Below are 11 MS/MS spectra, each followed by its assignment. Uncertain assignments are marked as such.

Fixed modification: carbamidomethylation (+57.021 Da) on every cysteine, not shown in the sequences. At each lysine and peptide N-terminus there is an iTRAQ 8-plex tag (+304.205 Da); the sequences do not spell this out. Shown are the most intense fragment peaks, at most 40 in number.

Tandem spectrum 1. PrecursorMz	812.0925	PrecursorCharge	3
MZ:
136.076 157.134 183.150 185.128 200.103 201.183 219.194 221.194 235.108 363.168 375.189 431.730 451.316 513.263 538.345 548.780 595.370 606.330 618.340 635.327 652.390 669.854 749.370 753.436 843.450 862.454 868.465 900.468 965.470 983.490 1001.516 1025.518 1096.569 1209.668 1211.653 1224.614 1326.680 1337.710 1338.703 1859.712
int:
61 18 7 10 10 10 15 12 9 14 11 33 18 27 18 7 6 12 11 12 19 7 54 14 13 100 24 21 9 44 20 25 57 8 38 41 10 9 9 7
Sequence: SNENIYAQIIDDTNSK isolated at M+1
Assignment confidence: 0.99
Modifications: only the fixed ones | Backbone bonds with an ion: 12 of 15 | Residues the ladder does not order: S1-E3, A7-Q8
Assignments:
451.316 → y1
538.345 → y2
652.390 → y3
753.436 → y4
868.465 → y5
983.490 → y6
1209.668 → y8
635.327 → b3
749.370 → b4
862.454 → b5
1025.518 → b6
1224.614 → b8
1337.710 → b9
965.470 → y6-H2O
200.103 → int AQ
235.108 → int YA
363.168 → int YAQ
136.076 → immonium Y
1338.703 → b9 iso1

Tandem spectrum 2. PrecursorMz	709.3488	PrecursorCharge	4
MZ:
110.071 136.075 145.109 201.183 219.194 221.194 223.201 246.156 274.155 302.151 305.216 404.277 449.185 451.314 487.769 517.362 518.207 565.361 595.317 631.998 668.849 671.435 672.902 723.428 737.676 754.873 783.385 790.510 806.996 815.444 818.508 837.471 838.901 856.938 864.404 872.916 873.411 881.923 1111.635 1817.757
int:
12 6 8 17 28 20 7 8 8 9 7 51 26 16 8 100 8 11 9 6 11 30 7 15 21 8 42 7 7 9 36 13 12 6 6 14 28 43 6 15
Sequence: VIP(ox)GFM(ox)CQGGDFTNHNGTGGK
Assignment confidence: 0.99
Modifications: oxidation on P3 and oxidation on M6 | Backbone bonds with an ion: 11 of 20 | Residues the ladder does not order: P3-Q8, G10-D11, T13-N14, G17-T18
Assignments:
451.314 → y1
565.361 → y3
723.428 → y5
837.471 → y6
487.769 → y7++
595.317 → y9++
668.849 → y10++
754.873 → y12++
783.385 → y13++
404.277 → b1
517.362 → b2
246.156 → y2-NH3++
838.901 → y14-NH3++
110.071 → immonium H
305.216 → tag ion

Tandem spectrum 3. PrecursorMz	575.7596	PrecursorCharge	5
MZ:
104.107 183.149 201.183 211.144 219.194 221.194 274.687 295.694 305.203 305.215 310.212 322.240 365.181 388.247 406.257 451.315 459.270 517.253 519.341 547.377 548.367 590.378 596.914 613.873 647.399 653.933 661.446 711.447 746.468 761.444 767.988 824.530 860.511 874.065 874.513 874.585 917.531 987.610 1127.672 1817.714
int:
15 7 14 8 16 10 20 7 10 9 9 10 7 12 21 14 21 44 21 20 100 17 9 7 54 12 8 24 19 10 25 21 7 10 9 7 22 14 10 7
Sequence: TIAGVNGPLVILDNVKLPK isolated at M+1
Assignment confidence: 0.99
Modifications: only the fixed ones | Backbone bonds with an ion: 17 of 18 | Residues the ladder does not order: P8-L9
Assignments:
451.315 → y1
548.367 → y2
274.687 → y2++
661.446 → y3
547.377 → y4++
596.914 → y5++
653.933 → y6++
711.447 → y7++
767.988 → y8++
824.530 → y9++
874.065 → y10++
406.257 → b1
519.341 → b2
590.378 → b3
647.399 → b4
746.468 → b5
860.511 → b6
917.531 → b7
1127.672 → b9
183.149 → int PL-CO
211.144 → int PL
310.212 → int PLV
761.444 → int DNVK
305.215 → tag ion

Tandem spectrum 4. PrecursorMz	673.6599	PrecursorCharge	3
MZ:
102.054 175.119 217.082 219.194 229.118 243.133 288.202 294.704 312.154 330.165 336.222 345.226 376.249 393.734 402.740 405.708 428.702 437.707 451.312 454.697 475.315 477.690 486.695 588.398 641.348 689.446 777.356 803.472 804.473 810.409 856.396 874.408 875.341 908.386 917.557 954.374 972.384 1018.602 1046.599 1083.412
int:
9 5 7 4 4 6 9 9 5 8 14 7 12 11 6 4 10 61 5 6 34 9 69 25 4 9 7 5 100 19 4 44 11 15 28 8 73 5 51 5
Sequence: no reliable match

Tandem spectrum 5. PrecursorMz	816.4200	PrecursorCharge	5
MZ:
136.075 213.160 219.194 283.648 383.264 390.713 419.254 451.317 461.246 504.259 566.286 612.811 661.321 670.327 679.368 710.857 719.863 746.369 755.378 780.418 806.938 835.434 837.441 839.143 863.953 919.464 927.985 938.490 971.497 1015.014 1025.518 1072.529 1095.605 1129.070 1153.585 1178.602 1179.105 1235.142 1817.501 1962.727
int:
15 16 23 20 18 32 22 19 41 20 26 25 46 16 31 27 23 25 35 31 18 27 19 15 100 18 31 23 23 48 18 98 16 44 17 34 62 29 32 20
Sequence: NM(ox)ITGTSQADVAVLVIDSSQGGFEAGISKDGQTR isolated at M+1
Assignment confidence: 0.99
Modifications: oxidation on M2 | Backbone bonds with an ion: 20 of 33 | Residues the ladder does not order: A9-V13, F23-I27, S28-D30, G31-R34
Assignments:
461.246 → y4
1095.605 → y7
806.938 → y12++
835.434 → y13++
863.953 → y14++
927.985 → y15++
971.497 → y16++
1015.014 → y17++
1072.529 → y18++
1129.070 → y19++
1178.602 → y20++
1235.142 → y21++
419.254 → b1
566.286 → b2
679.368 → b3
780.418 → b4
837.441 → b5
938.490 → b6
1025.518 → b7
1153.585 → b8
919.464 → y15-NH3++
213.160 → int VL
383.264 → int VAVL
1179.105 → y20++ iso1

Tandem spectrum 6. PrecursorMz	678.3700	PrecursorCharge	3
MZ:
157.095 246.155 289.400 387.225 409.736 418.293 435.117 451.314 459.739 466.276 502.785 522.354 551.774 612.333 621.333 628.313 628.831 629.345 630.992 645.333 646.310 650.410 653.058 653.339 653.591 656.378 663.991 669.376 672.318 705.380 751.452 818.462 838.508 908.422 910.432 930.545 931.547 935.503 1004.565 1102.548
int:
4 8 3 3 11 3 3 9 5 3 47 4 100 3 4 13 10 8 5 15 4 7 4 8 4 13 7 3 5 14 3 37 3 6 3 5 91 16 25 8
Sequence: AASGNIIPS(ph)STGAAK
Assignment confidence: 0.55
Competing matches: AASGNIIPSS(ph)TGAAK (confidence 0.35)
Too few site-determining ions to place the modification firmly.
Assignments, taking the likeliest candidate:
451.314 → y1
522.354 → y2
650.410 → y4
751.452 → y5
1102.548 → y8
551.774 → y8++
705.380 → b5
818.462 → b6
931.547 → b7
1004.565 → y8-H3PO4
502.785 → y8-H3PO4++

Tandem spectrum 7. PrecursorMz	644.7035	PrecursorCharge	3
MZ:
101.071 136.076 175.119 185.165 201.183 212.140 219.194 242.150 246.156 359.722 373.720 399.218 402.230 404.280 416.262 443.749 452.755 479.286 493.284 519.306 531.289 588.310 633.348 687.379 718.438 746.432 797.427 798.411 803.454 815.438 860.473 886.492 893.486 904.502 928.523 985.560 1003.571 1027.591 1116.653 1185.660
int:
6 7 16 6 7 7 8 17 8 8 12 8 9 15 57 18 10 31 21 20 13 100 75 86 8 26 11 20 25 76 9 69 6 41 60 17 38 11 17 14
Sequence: VDNIGTVLQVGDGIAR isolated at M+1
Assignment confidence: 0.99
Modifications: only the fixed ones | Backbone bonds with an ion: 14 of 15 | Residues the ladder does not order: G13-I14
Assignments:
175.119 → y1
246.156 → y2
416.262 → y4
531.289 → y5
588.310 → y6
687.379 → y7
815.438 → y8
928.523 → y9
1027.591 → y10
1185.660 → y12
404.280 → b1
519.306 → b2
633.348 → b3
746.432 → b4
803.454 → b5
904.502 → b6
1003.571 → b7
1116.653 → b8
797.427 → y8-H2O
798.411 → y8-NH3
399.218 → y8-H2O++
886.492 → b6-H2O
985.560 → b7-H2O
718.438 → a4
242.150 → int LQ
101.071 → immonium Q

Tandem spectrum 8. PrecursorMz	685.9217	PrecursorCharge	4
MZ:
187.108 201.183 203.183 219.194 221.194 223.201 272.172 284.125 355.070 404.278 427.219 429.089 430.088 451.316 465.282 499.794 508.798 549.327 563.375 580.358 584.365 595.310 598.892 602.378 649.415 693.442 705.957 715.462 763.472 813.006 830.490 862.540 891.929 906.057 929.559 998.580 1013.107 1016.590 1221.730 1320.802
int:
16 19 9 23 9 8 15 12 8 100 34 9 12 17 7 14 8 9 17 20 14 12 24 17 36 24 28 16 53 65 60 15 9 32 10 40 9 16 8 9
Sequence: VPTIDVSVVDLTAKLEK isolated at M+1
Assignment confidence: 0.99
Modifications: only the fixed ones | Backbone bonds with an ion: 15 of 16 | Residues the ladder does not order: P2-T3
Assignments:
451.316 → y1
580.358 → y2
693.442 → y3
563.375 → y4++
598.892 → y5++
649.415 → y6++
705.957 → y7++
763.472 → y8++
813.006 → y9++
862.540 → y10++
906.057 → y11++
1013.107 → y13++
404.278 → b1
602.378 → b3
715.462 → b4
830.490 → b5
929.559 → b6
1016.590 → b7
584.365 → b3-H2O
998.580 → b7-H2O
187.108 → int VS
427.219 → int PTID

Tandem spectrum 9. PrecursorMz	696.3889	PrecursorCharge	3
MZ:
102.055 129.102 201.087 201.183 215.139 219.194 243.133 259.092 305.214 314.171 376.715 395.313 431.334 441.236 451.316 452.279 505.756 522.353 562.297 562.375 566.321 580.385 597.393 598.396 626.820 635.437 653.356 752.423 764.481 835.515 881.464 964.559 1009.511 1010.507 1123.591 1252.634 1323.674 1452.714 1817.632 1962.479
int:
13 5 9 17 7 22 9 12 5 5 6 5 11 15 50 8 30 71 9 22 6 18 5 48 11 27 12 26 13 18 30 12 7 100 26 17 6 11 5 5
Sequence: FNSVEEIEAEIAK
Assignment confidence: 0.99
Modifications: only the fixed ones | Backbone bonds with an ion: 12 of 12 | Residues the ladder does not order: none
Assignments:
451.316 → y1
522.353 → y2
635.437 → y3
764.481 → y4
835.515 → y5
964.559 → y6
452.279 → b1
566.321 → b2
653.356 → b3
752.423 → b4
881.464 → b5
1010.507 → b6
1123.591 → b7
1252.634 → b8
1323.674 → b9
1452.714 → b10
201.087 → int EA
215.139 → int EI-CO
243.133 → int EI
259.092 → int EE
314.171 → int IEA
102.055 → immonium E
305.214 → tag ion

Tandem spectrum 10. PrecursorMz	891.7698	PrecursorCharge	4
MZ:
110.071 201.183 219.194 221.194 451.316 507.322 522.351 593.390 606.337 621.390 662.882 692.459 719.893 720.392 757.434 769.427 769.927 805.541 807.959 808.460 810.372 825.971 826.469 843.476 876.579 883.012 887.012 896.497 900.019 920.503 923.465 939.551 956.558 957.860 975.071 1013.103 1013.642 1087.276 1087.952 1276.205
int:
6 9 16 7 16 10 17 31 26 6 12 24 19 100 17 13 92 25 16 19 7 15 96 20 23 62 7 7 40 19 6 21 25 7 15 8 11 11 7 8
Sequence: KETEDLDVIIIATGSEVQHALVAAK isolated at M+1
Assignment confidence: 0.99
Modifications: only the fixed ones | Backbone bonds with an ion: 16 of 24 | Residues the ladder does not order: K1-D5, G14-Q18
Assignments:
451.316 → y1
522.351 → y2
593.390 → y3
692.459 → y4
805.541 → y5
876.579 → y6
1013.642 → y7
507.322 → y7++
757.434 → y12++
807.959 → y13++
843.476 → y14++
900.019 → y15++
956.558 → y16++
1013.103 → y17++
606.337 → b5++
662.882 → b6++
720.392 → b7++
769.927 → b8++
826.469 → b9++
883.012 → b10++
939.551 → b11++
975.071 → b12++
896.497 → b19+++
957.860 → b21+++
887.012 → p-H2O++++
110.071 → immonium H
808.460 → y13++ iso1

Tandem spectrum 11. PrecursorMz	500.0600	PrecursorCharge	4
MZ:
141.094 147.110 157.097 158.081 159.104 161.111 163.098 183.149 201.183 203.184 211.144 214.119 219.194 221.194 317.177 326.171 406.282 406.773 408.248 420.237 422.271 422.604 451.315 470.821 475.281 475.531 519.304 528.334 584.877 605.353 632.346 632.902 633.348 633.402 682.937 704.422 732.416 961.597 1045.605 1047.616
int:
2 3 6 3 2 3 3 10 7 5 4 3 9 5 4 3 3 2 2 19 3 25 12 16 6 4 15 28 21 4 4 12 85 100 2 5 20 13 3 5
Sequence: DVNVPLDGKK
Assignment confidence: 0.99
Modifications: only the fixed ones | Backbone bonds with an ion: 8 of 9 | Residues the ladder does not order: G8-K9
Assignments:
451.315 → y1
470.821 → y3++
528.334 → y4++
584.877 → y5++
633.402 → y6++
422.604 → y6+++
682.937 → y7++
420.237 → b1
519.304 → b2
633.348 → b3
732.416 → b4
605.353 → a3
704.422 → a4
183.149 → int PL-CO
211.144 → int PL
214.119 → int VN
326.171 → int PLD

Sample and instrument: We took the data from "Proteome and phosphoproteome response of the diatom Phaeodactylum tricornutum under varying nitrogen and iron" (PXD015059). The sample comes from Phaeodactylum tricornutum. Recorded on LTQ Orbitrap Velos.